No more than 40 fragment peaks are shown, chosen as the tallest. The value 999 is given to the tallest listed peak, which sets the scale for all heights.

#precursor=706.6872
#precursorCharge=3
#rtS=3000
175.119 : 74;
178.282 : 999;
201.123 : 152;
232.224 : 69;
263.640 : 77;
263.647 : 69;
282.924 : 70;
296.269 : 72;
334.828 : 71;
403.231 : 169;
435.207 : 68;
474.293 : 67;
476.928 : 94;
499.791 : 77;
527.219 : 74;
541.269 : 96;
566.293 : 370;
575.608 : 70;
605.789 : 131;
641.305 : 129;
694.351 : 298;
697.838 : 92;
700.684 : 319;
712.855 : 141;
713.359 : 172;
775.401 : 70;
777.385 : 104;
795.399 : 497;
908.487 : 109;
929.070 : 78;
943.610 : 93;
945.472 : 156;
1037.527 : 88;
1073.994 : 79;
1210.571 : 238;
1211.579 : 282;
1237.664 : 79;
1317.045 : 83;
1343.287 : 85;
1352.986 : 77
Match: DLFQHPTIEELTQYVER
Assignment confidence: 0.99
Modifications: none; Elemental formula: C95H144N24O31; Error: -1.5 ppm; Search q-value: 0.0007; Neutral mass: 2117.040 Da; Order not fixed by the main ion series: D1-L2, F3-H5, P6-E9, V15-E16
Peaks accounted for:
* 175.119 = y1
* 403.231 = y3
* 566.293 = y4
* 694.351 = y5
* 795.399 = y6
* 908.487 = y7
* 1037.527 = y8
* 945.472 = y15^2
* 641.305 = b5
* 541.269 = b9^2
* 1210.571 = b10
* 605.789 = b10^2
* 712.855 = b12^2
* 777.385 = y6-18
* 201.123 = a2
* 700.684 = p-18^3
* 713.359 = b12^2 isotope
* 1211.579 = b10 isotope

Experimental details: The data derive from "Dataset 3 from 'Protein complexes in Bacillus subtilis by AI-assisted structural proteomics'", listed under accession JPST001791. The sample material stems from Bacillus subtilis subsp. subtilis str. 168. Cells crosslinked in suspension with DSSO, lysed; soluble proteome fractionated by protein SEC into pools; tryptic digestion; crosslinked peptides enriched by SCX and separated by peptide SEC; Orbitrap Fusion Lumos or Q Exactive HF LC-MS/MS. Conditions of this sample: strain: 168; material: cells, soluble proteome; treatment: in-cell crosslinking with DSSO; extract: crosslinked peptides enriched by cation exchange and size exclusion chromatography. enzyme=trypsin. Instrument = Orbitrap Fusion Lumos.